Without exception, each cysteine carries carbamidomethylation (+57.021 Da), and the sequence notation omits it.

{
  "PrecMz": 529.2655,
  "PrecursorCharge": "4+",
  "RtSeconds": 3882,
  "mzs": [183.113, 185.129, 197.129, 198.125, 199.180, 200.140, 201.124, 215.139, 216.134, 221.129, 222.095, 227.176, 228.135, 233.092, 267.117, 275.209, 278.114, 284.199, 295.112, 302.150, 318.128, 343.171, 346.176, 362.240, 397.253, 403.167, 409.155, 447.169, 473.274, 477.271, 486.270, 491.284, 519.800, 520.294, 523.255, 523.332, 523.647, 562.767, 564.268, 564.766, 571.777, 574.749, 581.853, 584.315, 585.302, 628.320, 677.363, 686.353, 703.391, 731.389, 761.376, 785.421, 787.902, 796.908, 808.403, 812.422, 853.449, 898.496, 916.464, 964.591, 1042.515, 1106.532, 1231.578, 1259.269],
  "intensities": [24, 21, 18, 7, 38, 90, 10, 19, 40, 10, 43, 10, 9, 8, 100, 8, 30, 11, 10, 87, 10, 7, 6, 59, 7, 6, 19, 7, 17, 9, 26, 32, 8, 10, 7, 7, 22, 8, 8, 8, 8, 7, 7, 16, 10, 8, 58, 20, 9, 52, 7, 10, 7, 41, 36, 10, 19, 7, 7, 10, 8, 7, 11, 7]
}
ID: MYNIADRLETVMWESKK, 0.99
Mods: none
Precursor error: -0.3 ppm
Share of listed intensity explained: 34%
Bonds covered: 9 of 16
Stretches of unproven order: M1-Y2, A5-E9, T10-V11
Peak assignments: 267.117 -> a2, 275.209 -> y2, 295.112 -> b2, 343.171 -> int ADR, 362.240 -> y3, 409.155 -> b3, 447.169 -> int MWE, 473.274 -> y4-H2O, 491.284 -> y4, 677.363 -> y5, 787.902 -> y13-H2O 2+, 796.908 -> y13 2+, 808.403 -> y6, 853.449 -> y14 2+, 1106.532 -> b9

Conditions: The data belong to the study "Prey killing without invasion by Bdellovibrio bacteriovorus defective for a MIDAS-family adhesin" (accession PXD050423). Proteomics of empty E. coli prey bdelloplasts left after predation by a Bdellovibrio bacteriovorus mutant lacking the MIDAS adhesin gene bd0875. The aim was to show that predator proteins secreted during failed invasion remain in the dead prey. A single enriched sample was analysed. The sample: organism: Escherichia coli prey with Bdellovibrio bacteriovorus predator; strain: B. bacteriovorus HD100 Δbd0875 on E. coli S17-1; material: empty bdelloplasts enriched by Percoll gradient; genotype: predator deletion of bd0875 (MIDAS adhesin). Peptides were generated by digestion with trypsin. Tandem mass spectra were obtained on Q Exactive by means of HCD fragmentation.